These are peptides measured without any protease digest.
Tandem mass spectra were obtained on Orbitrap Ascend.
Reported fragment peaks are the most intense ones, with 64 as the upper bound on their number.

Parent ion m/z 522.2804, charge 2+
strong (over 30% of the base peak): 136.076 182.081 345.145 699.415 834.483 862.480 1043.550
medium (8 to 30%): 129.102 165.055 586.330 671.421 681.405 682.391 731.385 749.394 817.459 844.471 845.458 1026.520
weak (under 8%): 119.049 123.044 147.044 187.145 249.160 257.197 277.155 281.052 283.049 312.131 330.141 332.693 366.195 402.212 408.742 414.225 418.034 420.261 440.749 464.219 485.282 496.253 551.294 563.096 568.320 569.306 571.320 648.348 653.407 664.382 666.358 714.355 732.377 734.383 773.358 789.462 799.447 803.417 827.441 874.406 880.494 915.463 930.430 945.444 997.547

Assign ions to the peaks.
182.08 y1; 345.15 y2; 915.46 y8; 257.20 b2; 485.28 b5; 586.33 b6; 699.42 b7; 862.48 b8; 568.32 b6-H2O; 569.31 b6-NH3; 681.41 b7-H2O; 682.39 b7-NH3; 844.47 b8-H2O; 845.46 b8-NH3; 671.42 a7; 834.48 a8; 1043.55 parent; 249.16 int LY-CO; 277.16 int LY; 330.14 int NGGT; 136.08 imm(Y)

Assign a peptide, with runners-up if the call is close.
KKNGGTLYY (99%)

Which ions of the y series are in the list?
y1, y2 and y8.